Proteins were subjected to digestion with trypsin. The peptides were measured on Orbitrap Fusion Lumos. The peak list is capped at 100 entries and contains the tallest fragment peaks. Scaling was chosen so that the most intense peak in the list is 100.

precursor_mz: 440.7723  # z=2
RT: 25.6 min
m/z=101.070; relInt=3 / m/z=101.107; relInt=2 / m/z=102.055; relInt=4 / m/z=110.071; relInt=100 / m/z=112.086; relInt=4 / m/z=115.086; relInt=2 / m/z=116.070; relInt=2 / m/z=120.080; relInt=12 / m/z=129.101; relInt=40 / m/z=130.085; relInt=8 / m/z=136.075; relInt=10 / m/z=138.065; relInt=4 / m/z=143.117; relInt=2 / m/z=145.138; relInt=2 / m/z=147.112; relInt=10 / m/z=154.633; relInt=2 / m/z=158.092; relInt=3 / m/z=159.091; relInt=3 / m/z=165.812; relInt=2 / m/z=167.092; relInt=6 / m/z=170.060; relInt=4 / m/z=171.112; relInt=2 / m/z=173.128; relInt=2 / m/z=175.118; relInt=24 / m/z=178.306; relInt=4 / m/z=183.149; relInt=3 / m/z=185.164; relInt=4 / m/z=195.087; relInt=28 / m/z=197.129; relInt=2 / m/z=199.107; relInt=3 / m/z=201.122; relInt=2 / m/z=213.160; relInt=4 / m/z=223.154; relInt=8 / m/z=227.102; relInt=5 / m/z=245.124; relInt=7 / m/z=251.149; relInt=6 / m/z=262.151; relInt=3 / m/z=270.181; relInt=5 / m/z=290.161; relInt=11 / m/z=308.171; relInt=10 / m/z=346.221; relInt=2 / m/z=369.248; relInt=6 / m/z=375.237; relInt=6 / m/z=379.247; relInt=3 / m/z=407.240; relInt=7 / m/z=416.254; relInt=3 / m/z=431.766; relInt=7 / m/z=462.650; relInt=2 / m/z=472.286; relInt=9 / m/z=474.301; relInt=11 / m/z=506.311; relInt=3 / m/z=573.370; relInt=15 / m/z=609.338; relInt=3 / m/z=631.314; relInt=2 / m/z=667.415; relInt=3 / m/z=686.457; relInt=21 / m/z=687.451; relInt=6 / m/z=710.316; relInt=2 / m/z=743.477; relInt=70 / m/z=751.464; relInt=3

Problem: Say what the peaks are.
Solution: 110.071: Imm-H, 112.086: Imm-R-17, 143.117: internal-GL-28, 158.092: y(1)-17, 167.092: a(2), 171.112: internal-GL, 173.128: internal-IS-28, 175.118: y(1), 185.164: internal-LV-28, 195.087: b(2), 201.122: internal-IS, 213.160: internal-LV, 245.124: y(2)-17, 262.151: y(2), 270.181: internal-GLV, 290.161: b(3)-18, 308.171: b(3), 369.248: internal-GLVV, 375.237: y(3), 379.247: a(4), 407.240: b(4), 431.766: p-18^2, 474.301: y(4), 506.311: b(5), 573.370: y(5), 686.457: y(6), 743.477: y(7)

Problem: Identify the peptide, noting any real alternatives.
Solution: HGLVVISR
ID confidence: almost certain, 99%

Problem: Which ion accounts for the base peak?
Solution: That peak, m/z 110.071, is Imm-H: the immonium ion of histidine.

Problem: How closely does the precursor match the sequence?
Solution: Calculated m/z: 440.7718; error: +1.1 ppm.

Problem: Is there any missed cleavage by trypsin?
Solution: No missed cleavages.